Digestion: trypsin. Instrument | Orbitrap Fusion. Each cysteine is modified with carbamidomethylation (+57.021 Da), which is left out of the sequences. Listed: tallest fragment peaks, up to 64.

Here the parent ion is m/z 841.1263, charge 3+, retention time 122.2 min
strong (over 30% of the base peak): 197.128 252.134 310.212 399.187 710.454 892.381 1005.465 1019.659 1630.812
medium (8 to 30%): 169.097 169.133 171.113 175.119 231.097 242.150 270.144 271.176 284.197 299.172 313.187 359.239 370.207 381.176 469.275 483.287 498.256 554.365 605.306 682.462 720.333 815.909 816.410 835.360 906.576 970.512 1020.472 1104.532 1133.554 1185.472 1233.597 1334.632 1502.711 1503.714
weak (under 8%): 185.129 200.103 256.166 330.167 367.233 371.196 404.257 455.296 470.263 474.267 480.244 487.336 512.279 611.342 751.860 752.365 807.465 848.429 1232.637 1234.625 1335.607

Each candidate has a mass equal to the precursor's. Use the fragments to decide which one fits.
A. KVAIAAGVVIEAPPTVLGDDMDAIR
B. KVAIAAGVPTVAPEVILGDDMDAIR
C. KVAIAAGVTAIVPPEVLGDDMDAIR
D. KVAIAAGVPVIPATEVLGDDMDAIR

KVAIAAGVPVIPATEVLGDDMDAIR (D).

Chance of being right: 99%
Identified fragments:
169.097,int. PA
169.133,int. VP-CO
171.113,int. VA
175.119,y1
185.129,int. AI
197.128,int. VP
200.103,int. AAG
231.097,int. TE
252.134,int. PAT-H2O
256.166,int. AIA
270.144,int. PAT
271.176,y2-NH3
284.197,int. VAI
299.172,int. AAGV
310.212,int. PVI
313.187,int. IAAG
330.167,int. TEV
359.239,y3
399.187,int. PATE
404.257,b9²⁺
474.267,y4
498.256,int. PATEV
554.365,b6
605.306,y5
611.342,int. PATEVL
682.462,a8
710.454,b8
720.333,y6
751.860,y14²⁺
752.365,y14²⁺ iso1
835.360,y7
892.381,y8
906.576,b10
1005.465,y9
1019.659,b11
1104.532,y10
1334.632,y12
1502.711,y14
1503.714,y14 iso1